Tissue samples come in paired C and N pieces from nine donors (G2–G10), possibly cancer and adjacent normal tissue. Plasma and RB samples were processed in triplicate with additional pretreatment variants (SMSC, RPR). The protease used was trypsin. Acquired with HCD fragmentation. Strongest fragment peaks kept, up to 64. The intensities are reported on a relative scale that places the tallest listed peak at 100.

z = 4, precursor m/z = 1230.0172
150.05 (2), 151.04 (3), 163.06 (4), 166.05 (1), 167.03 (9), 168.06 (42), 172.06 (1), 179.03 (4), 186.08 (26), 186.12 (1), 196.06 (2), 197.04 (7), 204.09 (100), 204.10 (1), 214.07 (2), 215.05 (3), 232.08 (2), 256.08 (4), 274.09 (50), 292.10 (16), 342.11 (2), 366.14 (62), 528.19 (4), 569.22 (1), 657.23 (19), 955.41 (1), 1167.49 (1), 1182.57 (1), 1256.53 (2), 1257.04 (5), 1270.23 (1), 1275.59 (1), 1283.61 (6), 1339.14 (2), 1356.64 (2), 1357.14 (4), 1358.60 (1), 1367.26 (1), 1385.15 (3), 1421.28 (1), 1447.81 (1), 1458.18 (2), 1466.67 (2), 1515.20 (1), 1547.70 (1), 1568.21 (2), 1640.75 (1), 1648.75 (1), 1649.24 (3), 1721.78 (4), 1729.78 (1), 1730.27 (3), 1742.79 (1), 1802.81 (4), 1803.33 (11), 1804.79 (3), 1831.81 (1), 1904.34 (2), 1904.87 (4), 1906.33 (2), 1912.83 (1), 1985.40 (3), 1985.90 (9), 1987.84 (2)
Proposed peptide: no confident match
Neutral mass: 4916.040 Da